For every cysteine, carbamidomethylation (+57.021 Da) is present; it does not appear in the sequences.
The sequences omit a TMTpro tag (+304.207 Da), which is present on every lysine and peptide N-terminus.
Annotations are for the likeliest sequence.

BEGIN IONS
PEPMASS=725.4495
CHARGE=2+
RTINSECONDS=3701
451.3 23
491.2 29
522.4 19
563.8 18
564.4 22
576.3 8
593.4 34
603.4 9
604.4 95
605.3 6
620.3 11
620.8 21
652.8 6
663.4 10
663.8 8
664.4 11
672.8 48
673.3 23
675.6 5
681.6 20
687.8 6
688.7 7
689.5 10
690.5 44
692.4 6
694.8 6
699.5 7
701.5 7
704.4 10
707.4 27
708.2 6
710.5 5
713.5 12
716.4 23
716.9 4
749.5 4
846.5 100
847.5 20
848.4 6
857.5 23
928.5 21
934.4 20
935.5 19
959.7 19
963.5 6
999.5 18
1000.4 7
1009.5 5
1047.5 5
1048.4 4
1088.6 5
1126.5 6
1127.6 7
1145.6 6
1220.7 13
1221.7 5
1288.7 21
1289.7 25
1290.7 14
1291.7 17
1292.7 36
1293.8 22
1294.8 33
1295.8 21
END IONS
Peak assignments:
451.3: y1+
491.2: b2+
522.4: y2+
593.4: y3+
604.4: b3+
605.3: b3+ iso1
692.4: y4+
701.5: b4+
716.4: p-H2O++
749.5: y5+
846.5: y6+
847.5: y6+ iso1
857.5: b6+
928.5: b7+
959.7: y7+
999.5: b8+
1000.4: b8+ iso1
1088.6: y8+
Call: GELPGVAAK
Match probability: 99%
Modified residues: only the fixed ones; Formula: C53[13C]14H114N12[15N]4O18; Monoisotopic mass: 1448.8848 Da; Error: -0.2 ppm; Share of listed intensity explained: 41%; Backbone bonds with an ion: 8 of 8; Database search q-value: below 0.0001; Taxon: Streptomyces formicae; Precursor neutral mass: 1448.884 Da

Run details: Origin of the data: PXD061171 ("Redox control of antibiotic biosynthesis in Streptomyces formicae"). The biological material was derived from Streptomyces formicae. The sample: material: whole-cell biomass; medium: SFM agar; time: 5 days growth. Digested with trypsin. Measured on Orbitrap Eclipse (CID). Fragment m/z values are accurate only to about 0.5.